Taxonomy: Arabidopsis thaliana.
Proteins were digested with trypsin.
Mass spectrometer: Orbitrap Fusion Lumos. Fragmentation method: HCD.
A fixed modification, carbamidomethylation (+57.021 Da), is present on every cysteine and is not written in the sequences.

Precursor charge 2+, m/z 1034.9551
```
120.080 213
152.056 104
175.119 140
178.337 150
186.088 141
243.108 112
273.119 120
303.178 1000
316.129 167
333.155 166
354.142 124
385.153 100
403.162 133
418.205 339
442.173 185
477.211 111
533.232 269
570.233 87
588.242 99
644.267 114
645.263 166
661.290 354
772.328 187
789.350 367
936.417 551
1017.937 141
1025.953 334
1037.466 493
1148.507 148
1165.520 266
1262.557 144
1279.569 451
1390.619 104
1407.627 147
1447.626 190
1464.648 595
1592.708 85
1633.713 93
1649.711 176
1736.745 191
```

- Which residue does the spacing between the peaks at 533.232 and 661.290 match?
  Observed 128.058, residue mass 128.059, matched to glutamine (Q).

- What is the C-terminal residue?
  R = arginine.

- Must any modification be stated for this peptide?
  No modifications to list.

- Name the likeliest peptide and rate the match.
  {"QGFSGQGQNQTFQQDDQR": 0.99}

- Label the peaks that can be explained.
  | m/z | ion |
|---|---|
| 120.080 | imm F |
| 175.119 | y(1) |
| 186.088 | b(2) |
| 243.108 | internal-QN |
| 273.119 | internal-SGQ |
| 303.178 | y(2) |
| 316.129 | b(3)-NH3 |
| 333.155 | b(3) |
| 403.162 | b(4)-NH3 |
| 418.205 | y(3) |
| 477.211 | b(5) |
| 533.232 | y(4) |
| 588.242 | b(6)-NH3 |
| 645.263 | b(7)-NH3 |
| 661.290 | y(5) |
| 789.350 | y(6) |
| 936.417 | y(7) |
| 1025.953 | prec-H2O^2 |
| 1037.466 | y(8) |
| 1148.507 | y(9)-NH3 |
| 1165.520 | y(9) |
| 1262.557 | b(12)-H2O |
| 1279.569 | y(10) |
| 1390.619 | b(13)-H2O |
| 1407.627 | y(11) |
| 1447.626 | y(12)-NH3 |
| 1464.648 | y(12) |
| 1592.708 | y(13) |
| 1633.713 | b(15)-H2O |
| 1736.745 | y(15) |

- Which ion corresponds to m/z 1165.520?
  It is y(9) at m/z 1165.520: the last 9 residues (QTFQQDDQR), charge 1+.

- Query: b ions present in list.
  b2, b3 and b5.

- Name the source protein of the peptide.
  Multiple organellar RNA editing factor 4, mitochondrial (MORF4, O48582), residues 682 to 699; number of other genes with the same peptide: 2.